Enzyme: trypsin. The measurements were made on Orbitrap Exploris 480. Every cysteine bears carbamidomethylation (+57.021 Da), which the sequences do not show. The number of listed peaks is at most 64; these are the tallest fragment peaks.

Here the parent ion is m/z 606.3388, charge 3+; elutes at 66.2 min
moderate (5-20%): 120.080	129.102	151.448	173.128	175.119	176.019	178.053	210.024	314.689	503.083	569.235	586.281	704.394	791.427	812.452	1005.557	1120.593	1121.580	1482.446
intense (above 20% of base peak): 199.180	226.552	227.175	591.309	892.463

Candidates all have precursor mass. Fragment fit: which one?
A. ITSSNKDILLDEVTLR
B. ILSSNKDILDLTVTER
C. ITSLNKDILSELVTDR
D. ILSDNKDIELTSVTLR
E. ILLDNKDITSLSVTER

E (ILLDNKDITSLSVTER). The number of matched b and y ions is 1 for A, 2 for B, 1 for C, 2 for D and 8 for E.

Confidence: 99%
Fragment annotation: 175.119 is y1 | 199.180 is a2 | 227.175 is b2 | 591.309 is y5 | 704.394 is y6 | 791.427 is y7 | 812.452 is b7 | 1005.557 is y9 | 1120.593 is y10